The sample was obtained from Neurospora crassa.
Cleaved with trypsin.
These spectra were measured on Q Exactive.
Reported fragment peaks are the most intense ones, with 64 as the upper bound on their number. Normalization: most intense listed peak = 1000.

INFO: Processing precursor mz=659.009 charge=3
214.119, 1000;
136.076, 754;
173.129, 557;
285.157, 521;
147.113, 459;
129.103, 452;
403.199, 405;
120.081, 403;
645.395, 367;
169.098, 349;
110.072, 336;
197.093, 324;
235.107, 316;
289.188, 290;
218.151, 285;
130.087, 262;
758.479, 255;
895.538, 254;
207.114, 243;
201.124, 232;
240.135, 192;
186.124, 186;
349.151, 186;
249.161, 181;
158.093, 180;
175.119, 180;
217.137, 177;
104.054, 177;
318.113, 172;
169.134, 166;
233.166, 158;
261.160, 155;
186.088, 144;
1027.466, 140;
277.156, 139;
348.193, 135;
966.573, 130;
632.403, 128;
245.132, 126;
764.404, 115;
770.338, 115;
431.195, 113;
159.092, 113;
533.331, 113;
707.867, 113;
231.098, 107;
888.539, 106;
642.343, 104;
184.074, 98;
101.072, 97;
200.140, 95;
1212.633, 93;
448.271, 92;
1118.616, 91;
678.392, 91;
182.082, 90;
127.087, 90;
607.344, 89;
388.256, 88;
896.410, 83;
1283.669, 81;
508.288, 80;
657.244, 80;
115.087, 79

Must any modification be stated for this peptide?
The answer is no.

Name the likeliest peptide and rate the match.
#1 VNAYLMADMAHISGLVAAK | high

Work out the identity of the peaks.
104.054 -> immonium M, 110.072 -> immonium H, 129.103 -> y1-18, 130.087 -> y1-17, 136.076 -> immonium Y, 147.113 -> y1, 158.093 -> internal-NA-28, 186.088 -> internal-NA, 186.124 -> a2, 197.093 -> b2-17, 200.140 -> y2-18, 201.124 -> y2-17, 207.114 -> internal-AY-28, 214.119 -> b2, 217.137 -> internal-LM-28, 218.151 -> y2, 235.107 -> internal-AY, 245.132 -> internal-LM, 249.161 -> internal-YL-28, 277.156 -> internal-YL, 285.157 -> b3, 289.188 -> y3, 318.113 -> internal-MAD, 348.193 -> internal-AYL, 349.151 -> internal-NAY, 388.256 -> y4, 431.195 -> b4-17, 448.271 -> y9(2+), 642.343 -> y13(2+), 645.395 -> y7, 707.867 -> y14(2+), 758.479 -> y8, 764.404 -> y15(2+), 895.538 -> y9, 966.573 -> y10, 1212.633 -> y12, 1283.669 -> y13

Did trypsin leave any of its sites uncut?
There are none.

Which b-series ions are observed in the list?
b2 and b3.